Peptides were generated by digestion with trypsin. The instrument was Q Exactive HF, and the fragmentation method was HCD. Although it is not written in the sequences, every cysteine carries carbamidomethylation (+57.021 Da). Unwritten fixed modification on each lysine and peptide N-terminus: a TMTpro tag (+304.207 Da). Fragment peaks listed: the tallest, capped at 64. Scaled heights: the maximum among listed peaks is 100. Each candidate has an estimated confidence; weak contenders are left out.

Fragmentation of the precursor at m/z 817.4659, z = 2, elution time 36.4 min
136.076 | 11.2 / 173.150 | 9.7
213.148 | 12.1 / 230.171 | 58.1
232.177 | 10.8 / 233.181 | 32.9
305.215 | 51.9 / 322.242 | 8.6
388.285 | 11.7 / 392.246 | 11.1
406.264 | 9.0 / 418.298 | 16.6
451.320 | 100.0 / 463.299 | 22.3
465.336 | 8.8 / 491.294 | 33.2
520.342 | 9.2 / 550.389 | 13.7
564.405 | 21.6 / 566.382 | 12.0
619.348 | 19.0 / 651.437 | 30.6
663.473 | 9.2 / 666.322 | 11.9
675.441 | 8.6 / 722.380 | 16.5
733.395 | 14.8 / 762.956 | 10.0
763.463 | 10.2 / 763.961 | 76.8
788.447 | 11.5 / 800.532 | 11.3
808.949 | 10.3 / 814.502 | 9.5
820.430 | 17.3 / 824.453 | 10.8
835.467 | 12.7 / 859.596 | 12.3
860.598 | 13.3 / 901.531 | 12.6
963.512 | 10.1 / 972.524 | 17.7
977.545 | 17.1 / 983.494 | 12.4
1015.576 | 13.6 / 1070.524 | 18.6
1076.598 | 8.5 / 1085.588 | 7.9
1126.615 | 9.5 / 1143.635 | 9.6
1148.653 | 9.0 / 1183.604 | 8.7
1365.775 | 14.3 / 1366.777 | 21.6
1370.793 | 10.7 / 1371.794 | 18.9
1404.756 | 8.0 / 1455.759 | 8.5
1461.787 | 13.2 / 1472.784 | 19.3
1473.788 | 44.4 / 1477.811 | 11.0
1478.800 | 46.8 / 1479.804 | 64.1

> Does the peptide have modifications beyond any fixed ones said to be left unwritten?
None.

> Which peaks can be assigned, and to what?
y1 +K 451.320, y2 +I 564.405, y3 +S 651.437, y4 +Y 814.502, y5 +S 901.531, y6 +N 1015.576, y7 +Q 1143.635, b1 +W 491.294, b2 +Q 619.348, b3 +N 733.395, b4 +S 820.430, b5 +Y 983.494, b6 +S 1070.524, b7 +I 1183.604, y7-NH3 1126.615, a1 463.299, precursor-NH3 2+ 808.949, Y immonium 136.076, whole tag 305.215

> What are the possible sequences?
WQNSYSIK
Est. probability: 0.99